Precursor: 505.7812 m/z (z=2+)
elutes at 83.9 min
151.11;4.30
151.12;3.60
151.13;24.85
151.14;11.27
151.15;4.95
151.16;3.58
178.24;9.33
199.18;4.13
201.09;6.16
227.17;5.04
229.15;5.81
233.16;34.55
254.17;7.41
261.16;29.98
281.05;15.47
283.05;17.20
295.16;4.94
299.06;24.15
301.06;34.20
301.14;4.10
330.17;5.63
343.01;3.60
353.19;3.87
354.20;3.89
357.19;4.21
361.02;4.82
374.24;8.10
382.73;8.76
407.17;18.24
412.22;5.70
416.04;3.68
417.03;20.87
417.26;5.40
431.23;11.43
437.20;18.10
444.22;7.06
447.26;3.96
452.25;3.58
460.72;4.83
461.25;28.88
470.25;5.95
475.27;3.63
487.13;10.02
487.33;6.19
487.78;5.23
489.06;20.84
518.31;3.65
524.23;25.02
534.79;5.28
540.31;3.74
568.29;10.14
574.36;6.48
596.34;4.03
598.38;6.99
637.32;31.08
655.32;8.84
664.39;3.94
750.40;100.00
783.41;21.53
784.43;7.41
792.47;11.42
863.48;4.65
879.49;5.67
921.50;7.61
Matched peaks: y4 = 437.20; y6 = 637.32; y7 = 750.40; y8 = 863.48; b2 = 261.16; b3 = 374.24; b5 = 574.36; b8 = 921.50; a2 = 233.16
Best match: FLISIPYSA - 90%
Calculated monoisotopic mass: 1009.5484 Da
Mass error: -0.6 ppm
Explained intensity: 32%
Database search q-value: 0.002
Stretches of unproven order: S4-I5, P6-S8

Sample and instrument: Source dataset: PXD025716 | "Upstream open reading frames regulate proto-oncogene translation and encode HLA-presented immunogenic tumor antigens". In terms of species, the sample is from Homo sapiens. The spectra come from peptides that were not subjected to protease digestion. For these spectra the fragmentation method was CID.